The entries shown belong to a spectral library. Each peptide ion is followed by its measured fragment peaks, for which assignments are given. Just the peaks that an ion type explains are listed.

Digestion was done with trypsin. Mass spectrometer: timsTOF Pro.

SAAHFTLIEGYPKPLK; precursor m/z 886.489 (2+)
357.246/4% [y3] 367.167/2% [b4]
514.239/4% [b5] 582.393/2% [y5]
615.283/4% [b6] 728.369/2% [b7]
802.471/3% [y7] 813.429/1% [b15^2+]
841.456/4% [b8] 931.531/3% [y8]
970.500/3% [b9] 1044.609/3% [y9]
1157.680/1% [y10] 1190.581/1% [b11]
1258.734/2% [y11] 1542.856/12% [y13]
1613.888/4% [y14] 1771.970/100% [p]
Confidence in the match: 0.99

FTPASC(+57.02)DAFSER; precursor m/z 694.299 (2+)
391.193/2% [y3] 531.185/1% [internal PASC(+57.02)D]
538.261/5% [y4] 561.238/4% [y10-H2O^2+]
609.296/11% [y5] 724.323/12% [y6]
884.351/10% [y7] 953.371/2% [y8-H2O]
971.385/27% [y8] 1042.423/17% [y9]
1139.473/100% [y10] 1240.521/6% [y11]
Confidence in the match: 0.99

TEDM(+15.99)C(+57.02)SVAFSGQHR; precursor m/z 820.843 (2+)
245.074/1% [internal ED] 263.067/3% [internal DM(+15.99)]
295.150/1% [y2-NH3] 346.122/5% [b3]
395.102/2% [internal M(+15.99)C(+57.02)S] 475.155/1% [b4-H2O]
485.747/2% [y9-H2O^2+] 493.156/3% [b4]
494.755/2% [y9^2+] 497.254/8% [y4]
567.260/3% [y5-NH3] 584.288/20% [y5]
625.196/3% [a5] 635.178/1% [b5-H2O]
653.188/3% [b5] 697.289/2% [y12-NH3^2+]
722.203/2% [b6-H2O] 731.353/23% [y6]
738.315/2% [y13-CH4SO^2+] 740.215/3% [b6]
761.813/2% [y13-NH3^2+] 770.309/3% [y13^2+]
788.839/12% [p-CH4SO^2+] 789.347/13% [p-CH4SO^2+ isotope]
802.392/49% [y7] 811.837/7% [p-H2O^2+]
884.434/1% [y8-NH3] 892.320/4% [b8-H2O]
901.462/13% [y8] 971.477/1% [y9-NH3]
988.494/22% [y9] 1148.520/11% [y10]
1295.561/12% [y11] 1346.586/10% [y12-CH4SO]
1410.583/17% [y12] 1640.671/100% [p]
Confidence in the match: 0.99

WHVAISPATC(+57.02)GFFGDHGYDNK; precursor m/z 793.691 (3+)
261.156/10% [y2] 324.143/32% [b2]
423.212/33% [b3] 494.244/11% [b4]
596.267/24% [y5] 607.333/15% [b5]
694.361/18% [b6] 728.846/8% [b13-H2O^2+]
750.314/9% [y13-H2O^2+] 759.308/21% [y13^2+]
848.357/8% [y7] 905.382/43% [y8]
943.418/19% [y17^2+] 970.414/12% [y18-NH3^2+]
1052.432/12% [y9] 1685.697/74% [y15]
1772.721/39% [y16] 1956.844/55% [y18]
2055.916/100% [y19] 2118.904/27% [b19]
2192.973/77% [y20]
Confidence in the match: 0.99